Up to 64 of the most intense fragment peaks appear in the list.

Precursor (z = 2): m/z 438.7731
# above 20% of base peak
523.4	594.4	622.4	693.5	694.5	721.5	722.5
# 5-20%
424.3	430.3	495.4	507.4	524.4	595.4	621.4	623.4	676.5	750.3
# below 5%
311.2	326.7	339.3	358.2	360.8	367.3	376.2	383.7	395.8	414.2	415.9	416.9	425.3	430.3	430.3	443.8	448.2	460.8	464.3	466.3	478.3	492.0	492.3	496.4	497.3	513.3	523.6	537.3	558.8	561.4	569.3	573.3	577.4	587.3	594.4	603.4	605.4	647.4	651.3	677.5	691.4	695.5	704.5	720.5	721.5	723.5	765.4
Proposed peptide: RPGLVVVH
Estimated confidence: 99%
Also possible: none
Monoisotopic mass: 875.5341 Da | Explained intensity: 42% | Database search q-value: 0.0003 | Protein match: ATP synthase F(1) complex subunit delta, mitochondrial (ATP5F1D, P30049) | Location: 81-88 | Taxon: Homo sapiens | Order not shown by the fragments: none
Interpreted peaks:
- 623.4: y6
- 720.5: y7 +P
- 311.2: b3 +RPG
- 424.3: b4 +L
- 523.4: b5 +V
- 622.4: b6 +V
- 721.5: b7 +V
- 704.5: b7-NH3
- 495.4: a5
- 425.3: b4 isotope
- 722.5: b7 isotope

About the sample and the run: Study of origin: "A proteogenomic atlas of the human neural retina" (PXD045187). Organism(s): Homo sapiens. Recorded for this sample: material: neural retina; clinical group: healthy (no visual impairment). Digestion of the proteins employed chymotrypsin. Measurements were performed with timsTOF Pro 2 as the instrument. MS2 resolution: low (0.5 m/z tolerance).